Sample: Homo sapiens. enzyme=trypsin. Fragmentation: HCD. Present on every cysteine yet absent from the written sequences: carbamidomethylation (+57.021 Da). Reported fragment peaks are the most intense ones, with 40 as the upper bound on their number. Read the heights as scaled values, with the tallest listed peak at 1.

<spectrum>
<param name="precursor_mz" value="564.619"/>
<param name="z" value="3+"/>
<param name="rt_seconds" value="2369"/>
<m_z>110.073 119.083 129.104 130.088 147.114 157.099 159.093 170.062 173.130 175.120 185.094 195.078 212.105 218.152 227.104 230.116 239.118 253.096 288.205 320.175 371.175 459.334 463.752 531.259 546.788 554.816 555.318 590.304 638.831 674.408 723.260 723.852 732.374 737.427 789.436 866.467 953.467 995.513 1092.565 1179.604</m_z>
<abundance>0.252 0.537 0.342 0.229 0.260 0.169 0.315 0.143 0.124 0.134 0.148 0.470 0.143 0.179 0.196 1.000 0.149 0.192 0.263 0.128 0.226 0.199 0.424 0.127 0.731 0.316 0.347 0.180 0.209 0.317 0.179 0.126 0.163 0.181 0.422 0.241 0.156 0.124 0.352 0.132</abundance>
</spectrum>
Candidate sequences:
1. TQWPSPEEYDKLAK	99%
Formula: C77H114N18O25; Bonds covered: 10 of 13; Protein: Zinc fingers and homeoboxes protein 1 (ZHX1, Q9UKY1); Protein positions: 682-695; Residues the ladder does not order: T1-Q2, Y9-D10, K11-L12
Marked peaks: b2 at 230.116; y9++ at 546.788; y9 at 1092.565; y1-H2O at 129.104; imm. W at 159.093; y1 at 147.114; y7 at 866.467; y1-NH3 at 130.088; int(WPS) at 371.175; y11++ at 638.831; y4 at 459.334; int(PE) at 227.104; y6 at 737.427; y10++ at 590.304; y2 at 218.152; int(PS-CO) at 157.099; int(PS) at 185.094; b2-H2O at 212.105; y10 at 1179.604; y8 at 995.513